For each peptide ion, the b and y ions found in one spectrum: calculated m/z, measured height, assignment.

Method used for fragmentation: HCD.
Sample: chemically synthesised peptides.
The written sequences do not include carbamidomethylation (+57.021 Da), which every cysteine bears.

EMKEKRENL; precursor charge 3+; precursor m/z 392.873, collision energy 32
132.102	98	y1
246.145	11	y2
401.716	23	b6++
458.764	47	y7++
466.237	80	b7++
523.258	83	b8++
524.284	28	y8++
531.289	31	y4
659.383	37	y5
788.426	100	y6

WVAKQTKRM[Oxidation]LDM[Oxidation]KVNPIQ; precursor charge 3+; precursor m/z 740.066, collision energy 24
147.076	76	y1
260.160	5	y2
286.155	35	b2
357.213	39	y3
471.256	13	y4
485.287	8	b4
687.372	59	b11++
803.426	10	y13++
824.937	9	b13++
845.455	25	y7
867.456	32	y14++
874.471	26	b14++
931.492	100	b15++
931.503	100	y15++
967.022	80	y16++
1016.556	9	y17++
1036.561	66	b17++

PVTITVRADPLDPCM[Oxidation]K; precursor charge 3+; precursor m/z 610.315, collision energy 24
147.113	1	y1
197.128	35	b2
276.119	1	y4++
294.148	2	y2
298.176	11	b3
384.242	1	b7++
411.260	4	b4
419.761	1	b8++
438.701	2	y7++
454.179	1	y3
477.274	21	b9++
512.308	1	b5
525.801	1	b10++
551.232	44	y4
639.856	22	b12++
659.318	3	y11++
666.259	3	y5
709.842	14	y12++
766.384	13	y13++
779.343	1	y6
816.908	100	y14++
841.916	1	b15++
866.442	14	y15++
876.395	16	y7
953.541	2	b9
1278.705	1	b12

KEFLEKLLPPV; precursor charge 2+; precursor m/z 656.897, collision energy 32
118.086	1	y1
215.139	40	y2
258.145	4	b2
312.192	100	y3
405.213	3	b3
425.276	2	y4
444.763	1	b7++
501.305	1	b8++
518.297	4	b4
528.329	1	y9++
549.832	5	b9++
598.358	2	b10++
647.340	5	b5
666.455	1	y6
775.435	5	b6
795.497	2	y7
888.519	12	b7
908.582	1	y8
1001.603	31	b8
1055.650	2	y9
1098.656	3	b9
1184.693	1	y10

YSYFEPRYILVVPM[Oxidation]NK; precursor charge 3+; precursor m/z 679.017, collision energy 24
147.113	5	y1
251.103	28	b2
253.126	2	y4++
261.156	3	y2
352.194	1	y6++
408.736	2	y7++
414.166	7	b3
505.244	50	y4
553.751	4	b8++
561.234	2	b4
604.312	18	y5
610.293	8	b9++
666.835	14	b10++
673.387	66	y11++
690.277	4	b5
703.381	18	y6
716.369	11	b11++
737.908	33	y12++
765.903	3	b12++
811.442	75	y13++
816.465	11	y7
892.974	100	y14++
936.490	55	y15++
1106.494	3	b8
1219.578	3	b9
1332.662	4	b10
1431.731	3	b11

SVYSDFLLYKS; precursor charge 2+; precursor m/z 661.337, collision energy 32
187.108	95	b2
234.145	55	y2
350.171	6	b3
397.208	43	y3
510.292	43	y4
623.376	22	y5
770.445	26	y6
885.472	27	y7
972.504	76	y8
1135.567	100	y9

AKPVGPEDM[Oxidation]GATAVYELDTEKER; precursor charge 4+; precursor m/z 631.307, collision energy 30
175.119	20	y1
200.139	51	b2
297.192	5	b3
304.162	5	y2
331.677	8	y5++
389.190	6	y6++
396.261	8	b4
397.706	6	b8++
432.257	13	y3
445.733	15	y7++
453.282	10	b5
471.223	7	b9++
485.244	4	y12+++
499.734	7	b10++
510.254	17	y8++
535.253	4	b11++
561.299	13	y4
585.777	7	b12++
591.786	93	y9++
641.320	72	y10++
662.347	28	y5
676.838	55	y11++
679.377	10	b7
690.649	8	y18+++
709.656	19	y19+++
727.362	100	y12++
752.361	5	b15++
762.881	16	y13++
775.030	29	y21+++
777.374	46	y6
791.391	60	y14++
794.404	19	b8
864.909	7	y15++
873.424	8	b17++
890.458	52	y7
922.423	11	y16++
941.440	6	b9
998.461	9	b10
1019.500	35	y8
1035.470	5	y18++
1063.981	11	y19++
1182.564	44	y9
1281.632	10	y10
1352.669	4	y11

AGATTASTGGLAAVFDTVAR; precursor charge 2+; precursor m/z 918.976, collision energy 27
129.066	3	b2
175.119	14	y1
200.103	13	b3
246.156	16	y2
301.151	17	b4
345.224	5	y3
402.198	18	b5
446.272	26	y4
473.235	22	b6
560.267	11	b7
561.299	20	y5
708.367	59	y6
718.337	6	b9
775.358	8	b10
807.436	34	y7
819.428	9	y17++
878.473	63	y8
888.442	16	b11
949.510	89	y9
959.479	14	b12
1030.516	6	b13
1062.594	23	y10
1119.616	45	y11
1176.637	100	y12
1277.685	66	y13
1364.717	92	y14
1435.754	35	y15
1536.802	15	y16

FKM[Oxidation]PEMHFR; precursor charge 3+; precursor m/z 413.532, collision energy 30
175.119	37	y1
230.127	26	y3++
276.171	33	b2
295.647	21	y4++
322.187	54	y2
408.695	100	y6++
423.206	4	b3
459.246	75	y3
482.212	44	y7++
546.260	13	y8++
590.287	64	y4
649.301	4	b5
719.329	39	y5
816.382	82	y6

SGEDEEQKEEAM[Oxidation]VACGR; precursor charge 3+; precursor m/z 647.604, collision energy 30
145.061	35	b2
175.119	4	y1
196.589	1	y3++
232.140	9	y2
274.103	29	b3
281.642	2	y5++
355.160	10	y6++
389.130	19	b4
390.678	5	y7++
392.171	33	y3
463.208	100	y4
516.709	6	b9++
518.173	8	b5
562.277	75	y5
581.231	8	b10++
583.768	34	y10++
616.749	9	b11++
647.216	5	b6
647.798	22	y11++
690.267	6	b12++
709.312	31	y6
712.319	30	y12++
775.274	4	b7
776.840	33	y13++
780.349	28	y7
834.354	74	y14++
898.875	12	y15++
903.369	4	b8
909.392	19	y8
927.386	11	y16++
1032.412	7	b9
1038.434	19	y9
1161.454	9	b10
1166.529	7	y10
1232.491	7	b11

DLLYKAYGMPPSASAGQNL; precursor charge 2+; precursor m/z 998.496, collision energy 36
132.102	4	y1
229.118	59	b2
246.145	22	y2
342.202	51	b3
374.203	4	y3
431.225	4	y4
502.262	2	y5
505.266	10	b4
528.265	2	b9++
589.294	3	y6
633.361	3	b5
660.331	2	y7
704.398	15	b6
747.363	2	y8
844.416	11	y9
867.461	7	b7
941.469	100	y10
1055.523	16	b9